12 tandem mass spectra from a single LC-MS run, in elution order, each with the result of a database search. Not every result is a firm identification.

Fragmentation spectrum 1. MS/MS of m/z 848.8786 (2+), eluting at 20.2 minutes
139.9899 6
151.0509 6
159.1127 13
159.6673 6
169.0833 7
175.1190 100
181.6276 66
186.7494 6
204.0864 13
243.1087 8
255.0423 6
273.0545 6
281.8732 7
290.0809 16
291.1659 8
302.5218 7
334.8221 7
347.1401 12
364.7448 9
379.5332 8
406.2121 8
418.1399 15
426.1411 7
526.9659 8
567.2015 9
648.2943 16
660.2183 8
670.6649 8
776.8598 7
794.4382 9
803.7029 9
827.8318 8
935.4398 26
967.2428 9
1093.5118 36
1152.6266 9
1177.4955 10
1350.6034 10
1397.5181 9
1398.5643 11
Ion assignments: 291.1659 is y3 | 648.2943 is y6 | 935.4398 is y9 | 1093.5118 is y11 | 1350.6034 is y13 | 347.1401 is b3 | 159.1127 is a2 | 418.1399 is int(C[+57.0215]EQ)
Possible identities:
1) SVC[+57.0215]EQGTSTVDQNSGK | good
Calculated mass: 1695.7370 Da | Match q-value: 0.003

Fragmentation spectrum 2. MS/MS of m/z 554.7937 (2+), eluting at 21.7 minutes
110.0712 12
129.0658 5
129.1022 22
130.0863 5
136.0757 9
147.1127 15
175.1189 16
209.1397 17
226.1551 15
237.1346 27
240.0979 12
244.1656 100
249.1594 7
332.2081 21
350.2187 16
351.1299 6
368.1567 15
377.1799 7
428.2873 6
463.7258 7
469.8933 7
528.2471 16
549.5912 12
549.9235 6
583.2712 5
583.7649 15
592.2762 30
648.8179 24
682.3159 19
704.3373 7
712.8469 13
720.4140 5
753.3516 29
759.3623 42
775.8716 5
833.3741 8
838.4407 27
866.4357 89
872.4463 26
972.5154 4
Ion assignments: 175.1189 is y1 | 759.3623 is y7 | 872.4463 is y8 | 237.1346 is b2 | 350.2187 is b3 | 332.2081 is b3-H2O | 209.1397 is a2 | 110.0712 is immonium H
Possible identities:
1) HVIPSPSTDR | good
Calculated mass: 1107.5673 Da | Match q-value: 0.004
Likely also present: RSPPEDAIPK (2+), giving 147.1127 is y1 | 244.1656 is y2 | 428.2873 is y4 | 682.3159 is b6 | 753.3516 is b7 | 866.4357 is b8

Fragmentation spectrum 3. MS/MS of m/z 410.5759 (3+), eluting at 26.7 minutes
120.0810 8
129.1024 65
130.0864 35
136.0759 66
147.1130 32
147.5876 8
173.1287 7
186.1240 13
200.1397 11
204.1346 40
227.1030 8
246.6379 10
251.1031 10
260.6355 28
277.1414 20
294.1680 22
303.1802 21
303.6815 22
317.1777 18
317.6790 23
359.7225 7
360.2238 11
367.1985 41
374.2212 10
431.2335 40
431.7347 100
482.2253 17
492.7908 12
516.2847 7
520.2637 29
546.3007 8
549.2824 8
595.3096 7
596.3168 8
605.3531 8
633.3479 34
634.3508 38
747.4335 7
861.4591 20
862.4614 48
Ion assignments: 147.1130 is y1 | 129.1024 is y1-H2O | 130.0864 is y1-NH3 | 492.7908 is y8-H2O 2+ | 200.1397 is a2
Possible identities:
1) NIEIKDELKK | tentative
Likely also present: HRPELIDYGK (3+), giving 204.1346 is y2 | 294.1680 is b2 | 367.1985 is y3 | 482.2253 is y4 | 520.2637 is b4 | 595.3096 is y5 | 633.3479 is b5 | 861.4591 is b7

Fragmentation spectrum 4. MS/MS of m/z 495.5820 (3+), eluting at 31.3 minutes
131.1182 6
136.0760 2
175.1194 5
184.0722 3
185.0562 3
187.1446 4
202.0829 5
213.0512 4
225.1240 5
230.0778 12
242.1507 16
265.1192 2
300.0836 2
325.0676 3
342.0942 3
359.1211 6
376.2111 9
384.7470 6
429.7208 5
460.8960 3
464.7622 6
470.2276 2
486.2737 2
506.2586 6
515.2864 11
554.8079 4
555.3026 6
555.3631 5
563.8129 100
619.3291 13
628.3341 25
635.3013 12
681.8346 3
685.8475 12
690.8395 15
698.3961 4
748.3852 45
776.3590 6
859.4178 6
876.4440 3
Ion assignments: 175.1194 is y1 | 555.3631 is y5 | 384.7470 is y7 2+ | 464.7622 is y8 2+ | 515.2864 is y9 2+ | 563.8129 is y10 2+ | 376.2111 is y10 3+ | 628.3341 is y11 2+ | 685.8475 is y12 2+ | 230.0778 is b2 | 359.1211 is b3 | 554.8079 is y10-H2O 2+ | 555.3026 is y10-NH3 2+ | 619.3291 is y11-H2O 2+ | 213.0512 is b2-NH3 | 342.0942 is b3-NH3 | 202.0829 is a2
Possible identities:
1) NDEPTC[+57.0215]GRPLGIR | firm
Calculated mass: 1483.7202 Da | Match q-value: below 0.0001

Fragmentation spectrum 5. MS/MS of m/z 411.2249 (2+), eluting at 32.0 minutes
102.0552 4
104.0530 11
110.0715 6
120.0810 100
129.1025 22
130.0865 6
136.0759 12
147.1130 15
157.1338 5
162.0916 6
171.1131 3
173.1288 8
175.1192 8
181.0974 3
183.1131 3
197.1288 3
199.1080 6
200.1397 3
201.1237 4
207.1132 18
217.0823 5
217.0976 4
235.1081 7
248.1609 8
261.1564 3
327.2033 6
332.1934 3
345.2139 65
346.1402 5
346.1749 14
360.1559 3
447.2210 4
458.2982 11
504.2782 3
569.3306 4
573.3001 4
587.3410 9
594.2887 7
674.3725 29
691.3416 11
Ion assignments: 147.1130 is y1 | 248.1609 is y2 | 345.2139 is y3 | 458.2982 is y4 | 587.3410 is y5 | 674.3725 is y6 | 235.1081 is b2 | 129.1025 is y1-H2O | 130.0865 is y1-NH3 | 327.2033 is y3-H2O | 569.3306 is y5-H2O | 217.0976 is b2-H2O | 346.1402 is b3-H2O | 207.1132 is a2 | 171.1131 is int(PT-CO) | 181.0974 is int(PT-H2O) | 199.1080 is int(PT) | 217.0823 is int(SE) | 102.0552 is immonium E | 120.0810 is immonium F
Possible identities:
1) FSEIPTK | firm
Calculated mass: 820.4331 Da | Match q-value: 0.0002

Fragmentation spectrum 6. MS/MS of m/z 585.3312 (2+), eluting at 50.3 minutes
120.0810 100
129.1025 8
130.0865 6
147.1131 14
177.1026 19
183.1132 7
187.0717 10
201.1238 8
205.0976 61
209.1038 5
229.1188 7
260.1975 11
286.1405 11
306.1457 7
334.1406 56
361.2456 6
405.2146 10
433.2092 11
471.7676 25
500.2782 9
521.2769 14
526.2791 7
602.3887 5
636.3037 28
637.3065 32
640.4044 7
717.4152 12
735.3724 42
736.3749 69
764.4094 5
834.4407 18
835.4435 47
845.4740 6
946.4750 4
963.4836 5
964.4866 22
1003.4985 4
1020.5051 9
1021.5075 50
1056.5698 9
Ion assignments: 147.1131 is y1 | 260.1975 is y2 | 602.3887 is y5 | 717.4152 is y6 | 845.4740 is y7 | 471.7676 is y8 2+ | 500.2782 is y9 2+ | 1056.5698 is y10 | 129.1025 is y1-H2O | 130.0865 is y1-NH3
Possible identities:
1) LGGPQDTLQLK | good
Calculated mass: 1168.6452 Da | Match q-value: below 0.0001

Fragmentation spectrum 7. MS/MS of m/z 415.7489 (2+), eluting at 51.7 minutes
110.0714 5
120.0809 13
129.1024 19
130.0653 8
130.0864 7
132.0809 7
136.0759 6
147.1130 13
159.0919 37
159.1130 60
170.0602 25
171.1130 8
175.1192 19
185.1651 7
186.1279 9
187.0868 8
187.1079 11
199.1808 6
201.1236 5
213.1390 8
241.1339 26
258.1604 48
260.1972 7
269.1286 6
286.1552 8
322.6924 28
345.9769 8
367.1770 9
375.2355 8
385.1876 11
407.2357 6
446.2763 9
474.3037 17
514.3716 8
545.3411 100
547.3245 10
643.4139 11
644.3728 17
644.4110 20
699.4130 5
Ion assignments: 175.1192 is y1 | 375.2355 is y3 | 474.3037 is y4 | 545.3411 is y5 | 644.4110 is y6 | 286.1552 is b2 | 258.1604 is a2 | 407.2357 is p-NH3 2+ | 171.1130 is int(VA) | 201.1236 is int(LS) | 159.0919 is immonium W
Possible identities:
1) WVAVLSR | firm
Calculated mass: 829.4810 Da | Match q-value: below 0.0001

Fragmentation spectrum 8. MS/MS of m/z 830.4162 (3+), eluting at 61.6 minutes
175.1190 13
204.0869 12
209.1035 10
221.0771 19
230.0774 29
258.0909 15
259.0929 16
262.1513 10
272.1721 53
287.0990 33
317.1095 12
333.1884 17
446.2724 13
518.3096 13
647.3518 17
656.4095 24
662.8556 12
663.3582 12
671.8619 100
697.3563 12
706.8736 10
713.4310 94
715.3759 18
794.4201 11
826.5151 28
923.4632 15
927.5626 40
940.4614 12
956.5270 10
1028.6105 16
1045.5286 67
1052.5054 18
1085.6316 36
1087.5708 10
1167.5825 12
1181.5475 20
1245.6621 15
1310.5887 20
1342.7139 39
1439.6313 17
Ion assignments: 940.4614 is y17 2+ | 1045.5286 is y19 2+ | 287.0990 is b3 | 663.3582 is b7-H2O
Possible identities:
1) GNDIPLALESTNTEKEASLEETK | tentative
Likely also present: NDSPC[+57.0215]GTTIGPILASR (2+), giving 175.1190 is y1 | 230.0774 is b2 | 262.1513 is y2 | 317.1095 is b3 | 333.1884 is y3 | 446.2724 is y4 | 656.4095 is y6 | 713.4310 is y7 | 826.5151 is y8 | 927.5626 is y9 | 1028.6105 is y10 | 1085.6316 is y11 | 1245.6621 is y12 | 1342.7139 is y13

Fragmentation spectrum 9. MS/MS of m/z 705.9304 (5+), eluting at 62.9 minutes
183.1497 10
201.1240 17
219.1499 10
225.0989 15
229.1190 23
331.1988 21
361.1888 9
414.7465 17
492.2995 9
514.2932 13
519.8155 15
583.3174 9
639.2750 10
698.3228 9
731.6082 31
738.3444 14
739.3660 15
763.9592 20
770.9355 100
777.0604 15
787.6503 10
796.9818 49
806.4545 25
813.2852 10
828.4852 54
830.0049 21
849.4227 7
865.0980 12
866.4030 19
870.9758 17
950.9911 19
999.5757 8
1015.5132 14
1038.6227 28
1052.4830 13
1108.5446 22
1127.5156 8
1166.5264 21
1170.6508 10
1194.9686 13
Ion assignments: 828.4852 is y7 | 414.7465 is y7 2+ | 1038.6227 is y9 | 519.8155 is y9 2+ | 225.0989 is b2 | 813.2852 is b16 2+ | 731.6082 is b21 3+ | 763.9592 is b22 3+ | 1194.9686 is b23 2+ | 796.9818 is b23 3+ | 830.0049 is b24 3+
Possible identities:
1) SHETDGGSAHGDEDDDGPHFEPVVPLPDKIEVK | tentative
Likely also present: FVNWQVDGEYR (2+), giving 361.1888 is b3 | 639.2750 is y5 | 738.3444 is y6 | 866.4030 is y7 | 1052.4830 is y8 | 1166.5264 is y9

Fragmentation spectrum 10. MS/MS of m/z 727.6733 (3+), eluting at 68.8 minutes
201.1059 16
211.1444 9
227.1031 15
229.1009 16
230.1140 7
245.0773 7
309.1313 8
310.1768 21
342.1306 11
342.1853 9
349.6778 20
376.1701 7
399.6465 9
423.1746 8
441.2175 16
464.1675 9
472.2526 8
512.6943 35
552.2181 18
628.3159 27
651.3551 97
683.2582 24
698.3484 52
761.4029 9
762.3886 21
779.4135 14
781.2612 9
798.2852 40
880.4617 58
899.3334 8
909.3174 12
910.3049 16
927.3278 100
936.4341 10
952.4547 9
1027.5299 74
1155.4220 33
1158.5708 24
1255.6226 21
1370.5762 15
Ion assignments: 472.2526 is y4 | 698.3484 is y6 | 349.6778 is y6 2+ | 936.4341 is b8 | 1370.5762 is b12
Possible identities:
1) KEDGTLYEFGDDIPEAPER | tentative

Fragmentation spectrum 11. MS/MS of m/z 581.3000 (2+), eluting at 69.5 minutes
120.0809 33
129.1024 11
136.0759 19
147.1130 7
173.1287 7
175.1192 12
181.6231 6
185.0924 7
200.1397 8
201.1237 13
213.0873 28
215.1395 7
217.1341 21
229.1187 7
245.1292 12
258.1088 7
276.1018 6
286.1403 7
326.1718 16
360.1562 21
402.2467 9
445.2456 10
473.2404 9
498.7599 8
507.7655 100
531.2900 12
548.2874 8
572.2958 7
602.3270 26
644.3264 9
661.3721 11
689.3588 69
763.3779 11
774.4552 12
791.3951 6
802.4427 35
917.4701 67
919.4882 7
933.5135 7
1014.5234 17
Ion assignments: 175.1192 is y1 | 402.2467 is y3 | 531.2900 is y4 | 602.3270 is y5 | 689.3588 is y6 | 802.4427 is y7 | 917.4701 is y8 | 1014.5234 is y9 | 507.7655 is y9 2+ | 245.1292 is b2 | 360.1562 is b3 | 473.2404 is b4 | 498.7599 is y9-H2O 2+ | 217.1341 is a2 | 445.2456 is a4 | 572.2958 is p-H2O 2+ | 173.1287 is int(LS-CO) | 185.0924 is int(PD-CO) | 201.1237 is int(LS) | 213.0873 is int(PD) | 229.1187 is int(DL) | 326.1718 is int(PDL) | 120.0809 is immonium F
Possible identities:
1) FPDLSAELNR | firm
Calculated mass: 1160.5826 Da | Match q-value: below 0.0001

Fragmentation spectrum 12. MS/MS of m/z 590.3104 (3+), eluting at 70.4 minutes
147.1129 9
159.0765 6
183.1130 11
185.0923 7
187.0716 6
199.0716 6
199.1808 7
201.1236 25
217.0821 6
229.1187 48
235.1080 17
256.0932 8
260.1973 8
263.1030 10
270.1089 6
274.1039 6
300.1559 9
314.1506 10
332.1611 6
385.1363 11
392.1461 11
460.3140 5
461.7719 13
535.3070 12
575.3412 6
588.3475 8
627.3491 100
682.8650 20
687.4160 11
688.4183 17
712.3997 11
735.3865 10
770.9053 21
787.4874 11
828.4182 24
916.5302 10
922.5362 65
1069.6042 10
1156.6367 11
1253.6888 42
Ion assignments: 147.1129 is y1 | 260.1973 is y2 | 460.3140 is y4 | 575.3412 is y5 | 712.3997 is y6 | 922.5362 is y8 | 461.7719 is y8 2+ | 1069.6042 is y9 | 535.3070 is y9 2+ | 1156.6367 is y10 | 1253.6888 is y11 | 627.3491 is y11 2+ | 735.3865 is y13 2+ | 770.9053 is y14 2+ | 828.4182 is y15 2+ | 229.1187 is b2 | 300.1559 is b3 | 682.8650 is y12-H2O 2+ | 201.1236 is a2 | 159.0765 is int(AS) | 185.0923 is int(PS) | 187.0716 is int(DA) | 199.0716 is int(SE-H2O) | 217.0821 is int(SE) | 235.1080 is int(SF) | 256.0932 is int(DAS-H2O) | 274.1039 is int(DAS) | 314.1506 is int(PSF-H2O) | 332.1611 is int(PSF)
Possible identities:
1) IDASEPSFPLHDSILK | firm
Calculated mass: 1767.9043 Da | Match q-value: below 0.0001

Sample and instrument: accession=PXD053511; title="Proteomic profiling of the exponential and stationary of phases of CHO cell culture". The sample under study is from Cricetulus griseus. Sample conditions: strain: CHO-K1GS (non-antibody producing); material: cell pellet; medium: CD FortiCHO with 4 mM L-glutamine; treatment: cycloheximide before harvest; dose: 100 µg/ml for 5 min; time: 96 h (exponential phase). Enzymatic digestion was performed using trypsin. Acquisition: HCD on Orbitrap Eclipse.